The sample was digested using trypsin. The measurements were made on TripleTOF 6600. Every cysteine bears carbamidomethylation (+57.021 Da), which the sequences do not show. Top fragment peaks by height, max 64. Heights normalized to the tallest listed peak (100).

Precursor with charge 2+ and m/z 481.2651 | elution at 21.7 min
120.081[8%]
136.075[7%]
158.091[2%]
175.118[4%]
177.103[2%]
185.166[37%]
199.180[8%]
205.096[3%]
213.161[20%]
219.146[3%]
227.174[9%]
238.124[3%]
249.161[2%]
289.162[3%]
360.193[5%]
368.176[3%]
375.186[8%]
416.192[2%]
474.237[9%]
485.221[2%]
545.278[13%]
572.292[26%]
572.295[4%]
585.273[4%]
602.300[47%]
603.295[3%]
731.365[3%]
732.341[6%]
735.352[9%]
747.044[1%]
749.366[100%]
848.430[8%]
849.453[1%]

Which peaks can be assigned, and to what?
120.081 is imm F, 158.091 is y(1)-NH3, 175.118 is y(1), 177.103 is int FG-CO, 185.166 is a(2), 205.096 is int FG, 213.161 is b(2), 289.162 is y(2), 360.193 is y(3), 375.186 is y(7)^2, 474.237 is y(4), 545.278 is y(5), 585.273 is y(6)-NH3, 602.300 is y(6), 732.341 is y(7)-NH3, 749.366 is y(7), 848.430 is y(8)

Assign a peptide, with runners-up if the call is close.
LVFGANANR
Est. probability: 99%